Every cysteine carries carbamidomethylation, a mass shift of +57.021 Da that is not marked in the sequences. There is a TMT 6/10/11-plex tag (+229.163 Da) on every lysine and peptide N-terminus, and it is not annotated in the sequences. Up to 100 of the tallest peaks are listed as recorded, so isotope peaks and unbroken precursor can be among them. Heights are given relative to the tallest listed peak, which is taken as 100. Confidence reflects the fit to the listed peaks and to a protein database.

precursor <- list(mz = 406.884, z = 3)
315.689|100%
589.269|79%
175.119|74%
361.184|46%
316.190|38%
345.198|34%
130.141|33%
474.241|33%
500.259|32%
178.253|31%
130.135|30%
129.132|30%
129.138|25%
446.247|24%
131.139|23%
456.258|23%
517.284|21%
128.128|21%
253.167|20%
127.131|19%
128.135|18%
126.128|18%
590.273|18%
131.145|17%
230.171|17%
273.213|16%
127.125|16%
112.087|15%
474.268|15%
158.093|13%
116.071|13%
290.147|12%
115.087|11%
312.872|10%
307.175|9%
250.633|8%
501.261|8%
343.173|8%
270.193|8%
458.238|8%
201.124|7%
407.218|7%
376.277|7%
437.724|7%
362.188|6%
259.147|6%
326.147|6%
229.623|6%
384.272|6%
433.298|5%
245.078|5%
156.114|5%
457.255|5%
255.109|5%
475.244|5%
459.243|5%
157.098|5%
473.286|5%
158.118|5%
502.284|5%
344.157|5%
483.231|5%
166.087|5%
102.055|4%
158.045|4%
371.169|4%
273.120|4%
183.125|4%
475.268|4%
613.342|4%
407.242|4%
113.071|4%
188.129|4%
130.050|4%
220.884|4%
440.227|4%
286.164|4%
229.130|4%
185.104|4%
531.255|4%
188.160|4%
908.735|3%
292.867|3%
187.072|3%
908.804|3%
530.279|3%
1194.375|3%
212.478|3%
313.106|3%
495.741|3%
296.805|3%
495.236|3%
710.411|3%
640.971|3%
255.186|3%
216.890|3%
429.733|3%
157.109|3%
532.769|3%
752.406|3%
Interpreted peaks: 315.689 (y_5++) | 589.269 (b_3) | 175.119 (y_1) | 361.184 (y_3) | 316.190 (y_5++ isotope) | 345.198 (b_1) | 130.141 (reporter) | 474.241 (b_2) | 500.259 (y_4-NH3) | 130.135 (reporter) | 129.132 (reporter) | 129.138 (reporter) | 446.247 (a_2) | 131.139 (reporter) | 456.258 (internal-DLRA) | 517.284 (y_4) | 128.128 (reporter) | 127.131 (reporter) | 128.135 (reporter) | 126.128 (reporter) | 590.273 (b_3 isotope) | 131.145 (reporter) | 230.171 (whole tag) | 127.125 (reporter) | 112.087 (immonium R-NH3) | 158.093 (y_1-NH3) | 290.147 (y_2) | 307.175 (y_5-NH3++) | 250.633 (y_4-NH3++) | 501.261 (y_4-NH3 isotope) | 343.173 (y_3-H2O) | 270.193 (internal-LR) | 437.724 (y_7++) | 362.188 (y_3 isotope) | 259.147 (y_4++) | 245.078 (internal-ED) | 475.244 (b_2 isotope) | 344.157 (y_3-NH3) | 102.055 (immonium E) | 273.120 (y_2-NH3) | 613.342 (y_5-NH3) | 187.072 (internal-AD) | 429.733 (b_5++) | 157.109 (y_1-H2O)
Possible peptides:
  DEDLRADR | 99%
Explained intensity: 74%; Backbone bonds with an ion: 7 of 7; Organism: Desulfitobacterium hafniense; Stretches of unproven order: none

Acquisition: Species: Desulfitobacterium hafniense DCB-2. Sample details: strain: DCB-2; material: cells; extract: OFF-Gel peptide fraction; fraction: 01. Digestion was done with trypsin. Acquisition details: instrument Orbitrap Fusion Lumos, fragmentation HCD.